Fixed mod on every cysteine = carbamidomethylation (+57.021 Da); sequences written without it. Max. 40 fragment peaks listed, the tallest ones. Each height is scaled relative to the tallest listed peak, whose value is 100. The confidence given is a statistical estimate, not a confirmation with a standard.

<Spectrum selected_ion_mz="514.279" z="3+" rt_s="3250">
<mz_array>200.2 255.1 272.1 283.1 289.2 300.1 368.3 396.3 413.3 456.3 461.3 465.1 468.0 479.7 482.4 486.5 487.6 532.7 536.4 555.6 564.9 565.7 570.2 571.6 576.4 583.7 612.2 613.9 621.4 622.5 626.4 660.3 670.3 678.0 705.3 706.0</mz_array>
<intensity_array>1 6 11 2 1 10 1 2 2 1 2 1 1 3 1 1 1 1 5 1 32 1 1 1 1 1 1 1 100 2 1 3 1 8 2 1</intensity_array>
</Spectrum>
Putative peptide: WLLGLRPEDTAGGR
Reliability: very high
Other possibilities: none close
PTMs: none | Formula: C68H109N21O20 | Monoisotopic mass: 1539.8158 Da | Intensity explained: 81% | Cleavages seen: 6 of 13 | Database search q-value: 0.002 | Order not fixed by the main ion series: R6-D9, T10-R14
Fragment assignments:
272.1  a2 or y3-NH3
300.1  b2
413.3  b3
461.3  y5
479.7  y9²⁺
536.4  y10²⁺
564.9  y11²⁺
621.4  y12²⁺
678.0  y13²⁺

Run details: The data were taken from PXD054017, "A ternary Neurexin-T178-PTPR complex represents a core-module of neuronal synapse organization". The study covers Mus musculus and Rattus norvegicus. The sample: material: brain membrane fraction; genotype: NRX3 knockout; treatment: affinity purification with anti-NRX3; method: Orbitrap Elite, CID top10. The enzyme used for digestion was trypsin. Fragment ions were generated by CID. Fragment tolerance: 0.5 m/z.